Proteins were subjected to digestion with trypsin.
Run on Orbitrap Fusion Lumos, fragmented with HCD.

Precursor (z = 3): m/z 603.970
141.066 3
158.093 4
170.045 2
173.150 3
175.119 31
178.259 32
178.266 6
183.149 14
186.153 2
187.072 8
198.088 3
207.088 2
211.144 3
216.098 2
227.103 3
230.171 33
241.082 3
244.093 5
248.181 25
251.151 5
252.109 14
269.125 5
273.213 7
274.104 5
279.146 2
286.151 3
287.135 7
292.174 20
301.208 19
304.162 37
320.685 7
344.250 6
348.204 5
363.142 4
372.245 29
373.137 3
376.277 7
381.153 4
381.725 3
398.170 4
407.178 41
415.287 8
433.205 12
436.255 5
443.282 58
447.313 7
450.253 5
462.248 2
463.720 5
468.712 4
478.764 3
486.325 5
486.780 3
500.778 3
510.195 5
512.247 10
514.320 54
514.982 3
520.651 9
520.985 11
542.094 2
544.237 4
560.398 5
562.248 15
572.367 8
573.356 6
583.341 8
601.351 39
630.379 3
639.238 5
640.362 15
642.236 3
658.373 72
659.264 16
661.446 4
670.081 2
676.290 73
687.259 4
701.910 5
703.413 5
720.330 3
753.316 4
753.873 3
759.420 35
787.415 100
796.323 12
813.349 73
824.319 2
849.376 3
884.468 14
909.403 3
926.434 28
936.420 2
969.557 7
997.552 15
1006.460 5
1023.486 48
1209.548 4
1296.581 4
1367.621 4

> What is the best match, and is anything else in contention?
[+229.1629]-AAAASGEPLHNEEER, almost certain

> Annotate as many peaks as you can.
175.119 y1; 304.162 y2; 433.205 y3; 562.248 y4; 676.290 y5; 813.349 y6; 407.178 y6^2; 926.434 y7; 463.720 y7^2; 1023.486 y8; 512.247 y8^2; 1209.548 y10; 1296.581 y11; 1367.621 y12; 301.208 b1; 372.245 b2; 443.282 b3; 514.320 b4; 601.351 b5; 658.373 b6; 787.415 b7; 884.468 b8; 997.552 b9; 753.873 b13^2; 158.093 y1-17; 286.151 y2-18; 287.135 y2-17; 544.237 y4-18; 659.264 y5-17; 796.323 y6-17; 398.170 y6-18^2; 909.403 y7-17; 1006.460 y8-17; 583.341 b5-18; 640.362 b6-18; 273.213 a1; 344.250 a2; 415.287 a3; 486.325 a4; 573.356 a5; 630.379 a6; 759.420 a7; 969.557 a9; 183.149 internal-PL-28; 187.072 internal-GE; 198.088 internal-ASG-18; 211.144 internal-PL; 216.098 internal-ASG; 227.103 internal-EP; 244.093 internal-NE; 251.151 internal-LH; 252.109 internal-HN; 274.104 internal-SGE; 348.204 internal-PLH; 363.142 internal-HNE-18; 373.137 internal-NEE; 381.153 internal-HNE; 462.248 internal-PLHN; 510.195 internal-HNEE; 720.330 internal-PLHNEE; 230.171 whole tag

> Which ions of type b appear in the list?
b1, b2, b3, b4, b5, b6, b7, b8, b9 and b13.

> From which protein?
DDRGK domain-containing protein 1 (I79_005032, G3H437), residues 28 to 42 (shared; other genes: 1).